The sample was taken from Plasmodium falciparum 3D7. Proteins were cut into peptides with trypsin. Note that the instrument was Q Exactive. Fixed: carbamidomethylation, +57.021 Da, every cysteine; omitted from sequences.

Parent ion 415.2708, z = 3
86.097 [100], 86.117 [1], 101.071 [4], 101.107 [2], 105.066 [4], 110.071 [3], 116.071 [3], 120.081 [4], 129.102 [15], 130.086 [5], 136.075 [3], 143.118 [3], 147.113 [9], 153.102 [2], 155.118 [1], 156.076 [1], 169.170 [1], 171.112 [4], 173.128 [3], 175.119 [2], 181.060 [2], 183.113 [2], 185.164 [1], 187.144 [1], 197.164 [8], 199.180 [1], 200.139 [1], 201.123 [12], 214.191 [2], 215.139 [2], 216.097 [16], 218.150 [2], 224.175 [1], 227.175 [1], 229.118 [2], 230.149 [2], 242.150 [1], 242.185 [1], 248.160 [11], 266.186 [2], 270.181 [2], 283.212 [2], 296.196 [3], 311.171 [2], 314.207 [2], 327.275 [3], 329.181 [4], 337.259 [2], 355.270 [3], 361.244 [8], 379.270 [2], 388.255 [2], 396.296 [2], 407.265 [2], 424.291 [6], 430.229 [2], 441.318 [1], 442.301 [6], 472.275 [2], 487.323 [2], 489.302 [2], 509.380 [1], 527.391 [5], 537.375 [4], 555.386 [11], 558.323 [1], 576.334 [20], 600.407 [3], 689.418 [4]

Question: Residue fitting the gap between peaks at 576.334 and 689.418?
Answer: gap=113.084; residue=leucine or isoleucine (L/I); residue mass=113.084

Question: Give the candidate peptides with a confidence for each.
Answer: KIISIISQLTK
Posterior probability: 0.99

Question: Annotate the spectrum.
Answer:
147.11: y1
248.16: y2
361.24: y3
489.30: y4
576.33: y5
689.42: y6
242.19: b2
355.27: b3
442.30: b4
555.39: b5
129.10: y1-H2O
130.09: y1-NH3
230.15: y2-H2O
116.07: y2-NH3(2+)
472.28: y4-NH3
558.32: y5-H2O
224.18: b2-H2O
337.26: b3-H2O
424.29: b4-H2O
537.38: b5-H2O
101.11: a1
214.19: a2
327.28: a3
527.39: a5
173.13: int. IS-CO
183.11: int. IS-H2O
187.14: int. LT-CO
199.18: int. II-CO
201.12: int. IS
215.14: int. LT
216.10: int. SQ
227.18: int. II
242.15: int. QL
296.20: int. IIS-H2O
311.17: int. ISQ-H2O
314.21: int. IIS
329.18: int. ISQ
430.23: int. SQLT
86.10: Imm-L/I
101.07: Imm-Q